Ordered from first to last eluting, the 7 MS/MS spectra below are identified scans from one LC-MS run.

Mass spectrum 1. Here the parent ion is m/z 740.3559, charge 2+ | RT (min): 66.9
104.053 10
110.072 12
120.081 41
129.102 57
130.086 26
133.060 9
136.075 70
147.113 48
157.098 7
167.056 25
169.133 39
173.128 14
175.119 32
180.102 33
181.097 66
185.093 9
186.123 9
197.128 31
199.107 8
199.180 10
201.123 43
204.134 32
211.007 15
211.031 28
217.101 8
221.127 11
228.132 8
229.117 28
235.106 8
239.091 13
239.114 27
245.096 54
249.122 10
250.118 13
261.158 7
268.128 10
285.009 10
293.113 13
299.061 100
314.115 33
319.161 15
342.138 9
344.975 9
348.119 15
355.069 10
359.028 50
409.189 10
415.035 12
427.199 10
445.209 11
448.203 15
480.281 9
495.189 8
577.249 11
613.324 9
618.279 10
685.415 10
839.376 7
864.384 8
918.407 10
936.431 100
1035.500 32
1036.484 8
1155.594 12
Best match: M[Oxidation]PSIVPVYEEDGK
Reliability: 99%
Competing matches: none close
Intensity explained: 45%; Bond coverage: 9 of 12
Interpreted peaks:
104.053 10 immonium M
110.072 12 unassigned
120.081 41 unassigned
129.102 57 y1-H2O
130.086 26 y1-NH3
133.060 9 unassigned
136.075 70 immonium Y
147.113 48 y1
157.098 7 unassigned
167.056 25 unassigned
169.133 39 unassigned
173.128 14 unassigned
175.119 32 unassigned
180.102 33 unassigned
181.097 66 b2-CH4SO
185.093 9 unassigned
186.123 9 y2-H2O
197.128 31 unassigned
199.107 8 unassigned
199.180 10 unassigned
201.123 43 unassigned
204.134 32 y2
211.007 15 unassigned
211.031 28 unassigned
217.101 8 a2
221.127 11 unassigned
228.132 8 unassigned
229.117 28 unassigned
235.106 8 unassigned
239.091 13 unassigned
239.114 27 unassigned
245.096 54 b2
249.122 10 unassigned
250.118 13 unassigned
261.158 7 unassigned
268.128 10 b3-CH4SO
285.009 10 unassigned
293.113 13 unassigned
299.061 100 unassigned
314.115 33 b3-H2O
319.161 15 y3
342.138 9 unassigned
344.975 9 unassigned
348.119 15 unassigned
355.069 10 unassigned
359.028 50 unassigned
409.189 10 unassigned
415.035 12 unassigned
427.199 10 b4-H2O
445.209 11 b4
448.203 15 y4
480.281 9 b5-CH4SO
495.189 8 unassigned
577.249 11 y5
613.324 9 unassigned
618.279 10 internal PVYEE
685.415 10 unassigned
839.376 7 y7
864.384 8 unassigned
918.407 10 unassigned
936.431 100 y8
1035.500 32 y9
1036.484 8 unassigned
1155.594 12 unassigned

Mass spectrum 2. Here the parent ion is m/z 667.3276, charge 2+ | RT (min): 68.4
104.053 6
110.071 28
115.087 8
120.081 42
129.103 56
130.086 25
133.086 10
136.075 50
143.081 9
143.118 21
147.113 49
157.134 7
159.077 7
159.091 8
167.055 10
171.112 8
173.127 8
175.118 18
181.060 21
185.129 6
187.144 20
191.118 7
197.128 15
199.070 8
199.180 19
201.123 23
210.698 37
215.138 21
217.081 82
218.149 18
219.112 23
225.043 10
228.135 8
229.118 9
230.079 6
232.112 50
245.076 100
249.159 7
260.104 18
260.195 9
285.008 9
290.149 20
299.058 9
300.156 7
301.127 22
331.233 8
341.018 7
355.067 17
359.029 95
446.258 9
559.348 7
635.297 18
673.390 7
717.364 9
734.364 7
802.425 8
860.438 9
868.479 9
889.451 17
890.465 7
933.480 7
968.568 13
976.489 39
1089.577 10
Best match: DELSSENLDALK
Reliability: 99%
Competing matches: none close
Intensity explained: 35%; Bond coverage: 10 of 11
Interpreted peaks:
104.053 6 unassigned
110.071 28 unassigned
115.087 8 unassigned
120.081 42 unassigned
129.103 56 y1-H2O
130.086 25 y1-NH3
133.086 10 unassigned
136.075 50 unassigned
143.081 9 unassigned
143.118 21 unassigned
147.113 49 y1
157.134 7 unassigned
159.077 7 unassigned
159.091 8 unassigned
167.055 10 unassigned
171.112 8 unassigned
173.127 8 unassigned
175.118 18 unassigned
181.060 21 unassigned
185.129 6 unassigned
187.144 20 unassigned
191.118 7 unassigned
197.128 15 unassigned
199.070 8 unassigned
199.180 19 unassigned
201.123 23 unassigned
210.698 37 unassigned
215.138 21 unassigned
217.081 82 a2
218.149 18 unassigned
219.112 23 unassigned
225.043 10 unassigned
228.135 8 unassigned
229.118 9 unassigned
230.079 6 unassigned
232.112 50 unassigned
245.076 100 b2
249.159 7 unassigned
260.104 18 unassigned
260.195 9 y2
285.008 9 unassigned
290.149 20 unassigned
299.058 9 unassigned
300.156 7 internal LDA
301.127 22 unassigned
331.233 8 y3
341.018 7 unassigned
355.067 17 unassigned
359.029 95 unassigned
446.258 9 y4
559.348 7 y5
635.297 18 unassigned
673.390 7 y6
717.364 9 unassigned
734.364 7 unassigned
802.425 8 y7
860.438 9 unassigned
868.479 9 unassigned
889.451 17 y8
890.465 7 y8 iso1
933.480 7 unassigned
968.568 13 unassigned
976.489 39 y9
1089.577 10 y10

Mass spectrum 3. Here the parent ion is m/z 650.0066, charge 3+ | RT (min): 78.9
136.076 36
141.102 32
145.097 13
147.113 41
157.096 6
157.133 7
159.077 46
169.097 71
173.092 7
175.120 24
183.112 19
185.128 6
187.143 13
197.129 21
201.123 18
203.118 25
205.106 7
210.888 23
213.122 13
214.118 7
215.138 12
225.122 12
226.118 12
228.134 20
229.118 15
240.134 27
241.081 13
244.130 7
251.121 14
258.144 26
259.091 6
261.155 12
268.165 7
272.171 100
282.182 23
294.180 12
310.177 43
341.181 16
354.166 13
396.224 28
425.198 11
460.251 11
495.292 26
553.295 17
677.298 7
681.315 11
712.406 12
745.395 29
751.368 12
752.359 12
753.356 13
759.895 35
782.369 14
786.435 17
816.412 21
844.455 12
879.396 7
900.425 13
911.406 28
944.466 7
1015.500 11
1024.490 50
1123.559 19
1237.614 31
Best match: TGVTAPAINVIENDKDYK
Reliability: 99%
Competing matches: none close
Intensity explained: 41%; Bond coverage: 12 of 17
Interpreted peaks:
136.076 36 immonium Y
141.102 32 unassigned
145.097 13 unassigned
147.113 41 y1
157.096 6 unassigned
157.133 7 unassigned
159.077 46 b2
169.097 71 unassigned
173.092 7 unassigned
175.120 24 unassigned
183.112 19 unassigned
185.128 6 unassigned
187.143 13 unassigned
197.129 21 unassigned
201.123 18 unassigned
203.118 25 unassigned
205.106 7 unassigned
210.888 23 unassigned
213.122 13 unassigned
214.118 7 unassigned
215.138 12 unassigned
225.122 12 unassigned
226.118 12 unassigned
228.134 20 unassigned
229.118 15 unassigned
240.134 27 b3-H2O
241.081 13 unassigned
244.130 7 unassigned
251.121 14 unassigned
258.144 26 b3
259.091 6 unassigned
261.155 12 unassigned
268.165 7 unassigned
272.171 100 unassigned
282.182 23 internal PAI
294.180 12 unassigned
310.177 43 y2
341.181 16 b4-H2O
354.166 13 unassigned
396.224 28 internal PAIN
425.198 11 y3
460.251 11 unassigned
495.292 26 internal PAINV
553.295 17 y4
677.298 7 unassigned
681.315 11 unassigned
712.406 12 unassigned
745.395 29 unassigned
751.368 12 y13-NH3 2+
752.359 12 unassigned
753.356 13 unassigned
759.895 35 y13 2+
782.369 14 y6
786.435 17 unassigned
816.412 21 unassigned
844.455 12 unassigned
879.396 7 unassigned
900.425 13 unassigned
911.406 28 y7
944.466 7 unassigned
1015.500 11 unassigned
1024.490 50 y8
1123.559 19 y9
1237.614 31 y10

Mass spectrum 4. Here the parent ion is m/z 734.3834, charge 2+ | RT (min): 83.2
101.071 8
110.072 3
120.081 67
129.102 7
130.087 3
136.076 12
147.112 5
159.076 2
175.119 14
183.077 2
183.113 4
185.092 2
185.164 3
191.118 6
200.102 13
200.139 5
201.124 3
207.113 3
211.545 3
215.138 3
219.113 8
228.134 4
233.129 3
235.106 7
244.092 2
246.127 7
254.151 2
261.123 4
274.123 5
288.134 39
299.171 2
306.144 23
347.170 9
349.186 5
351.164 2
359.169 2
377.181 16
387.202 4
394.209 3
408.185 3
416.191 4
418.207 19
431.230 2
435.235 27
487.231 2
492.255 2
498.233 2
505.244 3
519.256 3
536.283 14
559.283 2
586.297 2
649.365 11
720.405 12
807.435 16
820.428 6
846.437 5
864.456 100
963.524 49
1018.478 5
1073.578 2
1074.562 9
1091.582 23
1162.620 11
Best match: ASFAQVGSALTPYR
Reliability: 99%
Competing matches: none close
Intensity explained: 86%; Bond coverage: 11 of 13
Interpreted peaks:
101.071 8 immonium Q
110.072 3 unassigned
120.081 67 immonium F
129.102 7 unassigned
130.087 3 unassigned
136.076 12 immonium Y
147.112 5 unassigned
159.076 2 b2
175.119 14 y1
183.077 2 unassigned
183.113 4 unassigned
185.092 2 unassigned
185.164 3 unassigned
191.118 6 internal FA-CO
200.102 13 internal AQ
200.139 5 internal QV-CO
201.124 3 unassigned
207.113 3 internal SF-CO
211.545 3 unassigned
215.138 3 internal LT
219.113 8 internal FA
228.134 4 internal QV
233.129 3 internal PY-CO
235.106 7 internal SF
244.092 2 unassigned
246.127 7 unassigned
254.151 2 unassigned
261.123 4 internal PY
274.123 5 unassigned
288.134 39 b3-H2O
299.171 2 internal AQV
306.144 23 b3
347.170 9 internal FAQ
349.186 5 a4
351.164 2 unassigned
359.169 2 b4-H2O
377.181 16 b4
387.202 4 unassigned
394.209 3 unassigned
408.185 3 unassigned
416.191 4 unassigned
418.207 19 y3-NH3
431.230 2 unassigned
435.235 27 y3
487.231 2 b5-H2O
492.255 2 unassigned
498.233 2 unassigned
505.244 3 b5
519.256 3 y4-NH3
536.283 14 y4
559.283 2 unassigned
586.297 2 b6-H2O
649.365 11 y5
720.405 12 y6
807.435 16 y7
820.428 6 unassigned
846.437 5 unassigned
864.456 100 y8
963.524 49 y9
1018.478 5 unassigned
1073.578 2 y10-H2O
1074.562 9 y10-NH3
1091.582 23 y10
1162.620 11 y11

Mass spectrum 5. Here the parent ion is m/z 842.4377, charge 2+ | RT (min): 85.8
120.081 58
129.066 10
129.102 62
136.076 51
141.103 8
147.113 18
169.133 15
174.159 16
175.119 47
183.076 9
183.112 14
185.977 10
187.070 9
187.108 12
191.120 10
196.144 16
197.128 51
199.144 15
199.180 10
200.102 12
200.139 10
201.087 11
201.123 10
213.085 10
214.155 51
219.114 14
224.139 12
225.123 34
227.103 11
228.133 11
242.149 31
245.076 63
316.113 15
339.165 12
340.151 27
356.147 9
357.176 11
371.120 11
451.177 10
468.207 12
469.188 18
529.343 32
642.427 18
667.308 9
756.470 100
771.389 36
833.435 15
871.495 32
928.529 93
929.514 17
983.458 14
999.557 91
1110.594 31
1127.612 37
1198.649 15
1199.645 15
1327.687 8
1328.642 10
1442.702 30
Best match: QLDEAQAGDNIGALLR
Reliability: 99%
Competing matches: none close
Intensity explained: 57%; Bond coverage: 10 of 15
Interpreted peaks:
120.081 58 unassigned
129.066 10 internal AG
129.102 62 unassigned
136.076 51 unassigned
141.103 8 unassigned
147.113 18 unassigned
169.133 15 unassigned
174.159 16 unassigned
175.119 47 y1
183.076 9 internal EA-H2O
183.112 14 unassigned
185.977 10 unassigned
187.070 9 unassigned
187.108 12 unassigned
191.120 10 unassigned
196.144 16 unassigned
197.128 51 unassigned
199.144 15 unassigned
199.180 10 unassigned
200.102 12 internal AQ
200.139 10 internal NI-CO
201.087 11 internal EA
201.123 10 unassigned
213.085 10 unassigned
214.155 51 a2
219.114 14 unassigned
224.139 12 b2-H2O
225.123 34 b2-NH3
227.103 11 unassigned
228.133 11 internal NI
242.149 31 b2
245.076 63 internal DE
316.113 15 internal DEA
339.165 12 b3-H2O
340.151 27 b3-NH3
356.147 9 unassigned
357.176 11 b3
371.120 11 unassigned
451.177 10 unassigned
468.207 12 b4-H2O
469.188 18 b4-NH3
529.343 32 y5
642.427 18 y6
667.308 9 b6-H2O
756.470 100 y7
771.389 36 unassigned
833.435 15 precursor-H2O 2+
871.495 32 y8
928.529 93 unassigned
929.514 17 unassigned
983.458 14 unassigned
999.557 91 y10
1110.594 31 y11-NH3
1127.612 37 y11
1198.649 15 y12
1199.645 15 y12 iso1
1327.687 8 y13
1328.642 10 unassigned
1442.702 30 y14

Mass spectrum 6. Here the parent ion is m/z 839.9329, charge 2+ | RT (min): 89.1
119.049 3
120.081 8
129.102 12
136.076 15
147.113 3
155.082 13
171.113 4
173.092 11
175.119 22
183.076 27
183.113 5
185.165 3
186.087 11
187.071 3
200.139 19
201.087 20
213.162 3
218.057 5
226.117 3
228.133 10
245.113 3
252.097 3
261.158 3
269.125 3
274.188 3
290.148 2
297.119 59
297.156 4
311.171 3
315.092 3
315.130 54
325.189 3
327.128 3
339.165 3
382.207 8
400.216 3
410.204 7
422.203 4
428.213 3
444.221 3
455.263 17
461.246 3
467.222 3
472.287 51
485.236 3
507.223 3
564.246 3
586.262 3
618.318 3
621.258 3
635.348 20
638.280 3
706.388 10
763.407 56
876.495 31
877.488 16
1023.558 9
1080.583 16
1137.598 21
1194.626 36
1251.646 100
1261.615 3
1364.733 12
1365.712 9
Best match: EANLGGGGFLGAYPTVR
Reliability: 99%
Competing matches: none close
Intensity explained: 85%; Bond coverage: 14 of 16
Interpreted peaks:
119.049 3 unassigned
120.081 8 immonium F
129.102 12 unassigned
136.076 15 immonium Y
147.113 3 unassigned
155.082 13 unassigned
171.113 4 internal LG
173.092 11 a2
175.119 22 y1
183.076 27 b2-H2O
183.113 5 unassigned
185.165 3 unassigned
186.087 11 internal AN
187.071 3 unassigned
200.139 19 internal NL-CO
201.087 20 b2
213.162 3 unassigned
218.057 5 unassigned
226.117 3 unassigned
228.133 10 internal NL
245.113 3 unassigned
252.097 3 unassigned
261.158 3 internal FL
269.125 3 unassigned
274.188 3 y2
290.148 2 unassigned
297.119 59 b3-H2O
297.156 4 unassigned
311.171 3 unassigned
315.092 3 unassigned
315.130 54 b3
325.189 3 unassigned
327.128 3 unassigned
339.165 3 unassigned
382.207 8 unassigned
400.216 3 a4
410.204 7 b4-H2O
422.203 4 unassigned
428.213 3 b4
444.221 3 unassigned
455.263 17 y4-NH3
461.246 3 internal YPTV
467.222 3 b5-H2O
472.287 51 y4
485.236 3 b5
507.223 3 unassigned
564.246 3 unassigned
586.262 3 unassigned
618.318 3 y5-NH3
621.258 3 unassigned
635.348 20 y5
638.280 3 unassigned
706.388 10 y6
763.407 56 y7
876.495 31 y8
877.488 16 y8 iso1
1023.558 9 y9
1080.583 16 y10
1137.598 21 y11
1194.626 36 y12
1251.646 100 y13
1261.615 3 unassigned
1364.733 12 y14
1365.712 9 unassigned

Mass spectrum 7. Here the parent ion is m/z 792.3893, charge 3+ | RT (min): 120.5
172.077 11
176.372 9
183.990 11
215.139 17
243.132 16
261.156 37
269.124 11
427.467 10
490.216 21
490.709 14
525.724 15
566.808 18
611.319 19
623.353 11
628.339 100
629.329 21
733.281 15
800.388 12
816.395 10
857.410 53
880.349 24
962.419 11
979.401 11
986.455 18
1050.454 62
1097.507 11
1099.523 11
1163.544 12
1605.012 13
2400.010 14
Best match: AAAM[Oxidation]EGADFVALILEGGDPNGVNK
Reliability: 99%
Competing matches: none close
Intensity explained: 66%; Bond coverage: 10 of 23
Interpreted peaks:
172.077 11 unassigned
176.372 9 unassigned
183.990 11 unassigned
215.139 17 internal LE-CO
243.132 16 internal LE
261.156 37 y2
269.124 11 internal PNG
427.467 10 unassigned
490.216 21 unassigned
490.709 14 unassigned
525.724 15 unassigned
566.808 18 unassigned
611.319 19 y6-NH3
623.353 11 unassigned
628.339 100 y6
629.329 21 unassigned
733.281 15 b8
800.388 12 y8
816.395 10 unassigned
857.410 53 y9
880.349 24 b9
962.419 11 unassigned
979.401 11 unassigned
986.455 18 y10
1050.454 62 b11
1097.507 11 unassigned
1099.523 11 y11
1163.544 12 b12
1605.012 13 unassigned
2400.010 14 unassigned

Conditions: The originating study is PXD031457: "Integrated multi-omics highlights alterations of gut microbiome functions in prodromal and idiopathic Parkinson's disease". Conditions of this sample: organism: human gut metagenome; material: feces. The proteins were cleaved with trypsin. Spectrometer: Q Exactive HF.